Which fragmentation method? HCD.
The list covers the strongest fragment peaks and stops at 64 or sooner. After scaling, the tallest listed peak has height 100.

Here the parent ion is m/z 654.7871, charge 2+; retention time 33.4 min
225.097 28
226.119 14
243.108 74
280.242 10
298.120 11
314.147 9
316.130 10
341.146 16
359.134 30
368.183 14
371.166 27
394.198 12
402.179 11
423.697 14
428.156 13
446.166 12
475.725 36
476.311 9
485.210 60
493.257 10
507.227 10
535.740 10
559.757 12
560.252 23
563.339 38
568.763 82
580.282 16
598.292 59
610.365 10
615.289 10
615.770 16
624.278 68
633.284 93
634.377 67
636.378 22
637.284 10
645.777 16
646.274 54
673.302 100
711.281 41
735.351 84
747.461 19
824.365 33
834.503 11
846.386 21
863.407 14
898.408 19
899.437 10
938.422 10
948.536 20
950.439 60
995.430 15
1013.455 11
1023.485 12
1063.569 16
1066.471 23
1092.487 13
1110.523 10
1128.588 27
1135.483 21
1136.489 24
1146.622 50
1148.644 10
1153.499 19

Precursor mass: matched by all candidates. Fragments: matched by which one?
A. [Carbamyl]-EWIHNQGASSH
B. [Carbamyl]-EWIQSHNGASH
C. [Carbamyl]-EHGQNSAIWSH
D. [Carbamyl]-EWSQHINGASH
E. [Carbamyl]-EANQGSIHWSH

Chosen: D ([Carbamyl]-EWSQHINGASH).

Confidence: high, 99%
Identified fragments: 225.10: y2-18 | 243.11: y2 | 314.15: y3 | 359.13: b2 | 368.18: y7^2 | 371.17: y4 | 402.18: internal WSQ | 423.70: y8-17^2 | 428.16: b3-18 | 446.17: b3 | 475.73: y9^2 | 485.21: y5 | 559.76: y10-18^2 | 560.25: y10-17^2 | 568.76: y10^2 | 580.28: y6-18 | 598.29: y6 | 645.78: p-18^2 | 646.27: p-17^2 | 711.28: b5 | 735.35: y7 | 824.37: b6 | 846.39: y8-17 | 863.41: y8 | 950.44: y9 | 995.43: b8 | 1066.47: b9 | 1135.48: b10-18 | 1136.49: b10-18 M+1 | 1153.50: b10